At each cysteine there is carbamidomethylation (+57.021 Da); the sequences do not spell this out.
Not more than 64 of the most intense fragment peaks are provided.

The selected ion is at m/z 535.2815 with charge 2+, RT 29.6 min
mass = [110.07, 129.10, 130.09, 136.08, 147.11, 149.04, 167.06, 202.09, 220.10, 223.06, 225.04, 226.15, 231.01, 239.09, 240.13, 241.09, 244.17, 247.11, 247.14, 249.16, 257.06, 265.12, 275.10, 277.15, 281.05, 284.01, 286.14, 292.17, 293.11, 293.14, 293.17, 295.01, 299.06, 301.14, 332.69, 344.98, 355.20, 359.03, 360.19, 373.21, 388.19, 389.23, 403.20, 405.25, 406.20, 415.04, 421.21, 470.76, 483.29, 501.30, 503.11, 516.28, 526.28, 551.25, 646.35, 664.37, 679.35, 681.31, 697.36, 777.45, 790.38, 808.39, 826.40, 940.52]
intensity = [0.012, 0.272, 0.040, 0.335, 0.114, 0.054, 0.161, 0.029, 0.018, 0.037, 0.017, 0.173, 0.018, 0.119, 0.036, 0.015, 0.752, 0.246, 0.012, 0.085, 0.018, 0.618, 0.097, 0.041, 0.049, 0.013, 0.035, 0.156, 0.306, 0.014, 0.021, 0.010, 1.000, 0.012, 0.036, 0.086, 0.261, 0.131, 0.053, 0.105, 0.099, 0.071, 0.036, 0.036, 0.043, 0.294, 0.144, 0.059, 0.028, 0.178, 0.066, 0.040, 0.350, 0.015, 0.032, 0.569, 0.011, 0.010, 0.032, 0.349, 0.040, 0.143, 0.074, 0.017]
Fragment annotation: y2 244.17, a2 265.12, y5 664.37, p-H2O^2+ 526.28, y6 777.45, Y immonium 136.08, b2 293.11, y1-H2O 129.10, y3-H2O 355.20, y4 501.30, y2-H2O 226.15, int YK 292.17, int YKE 421.21, b6-H2O 808.39, y1 147.11, y3 373.21, b3-H2O 388.19, b2-H2O 275.10, int YI-CO 249.16, b6 826.40, y6^2+ 389.23, y7^2+ 470.76, b3 406.20, int YI 277.15, y1-NH3 130.09, int IYK 405.25, int YKE-H2O 403.20, y5^2+ 332.69, b5 697.36, y5-H2O 646.35, y4-H2O 483.29, y7 940.52, b4-H2O 551.25, b5-H2O 679.35
Candidates:
1. EYIYKEPK | near certain
Modified residues: none
Calculated mass: 1068.5492 Da
Mass error: -0.7 ppm
Cleavages seen: 7 of 7
Residues whose order the peaks leave open: none

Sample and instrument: Material from Homo sapiens was analysed. The digestion used trypsin. Fragmentation method: HCD.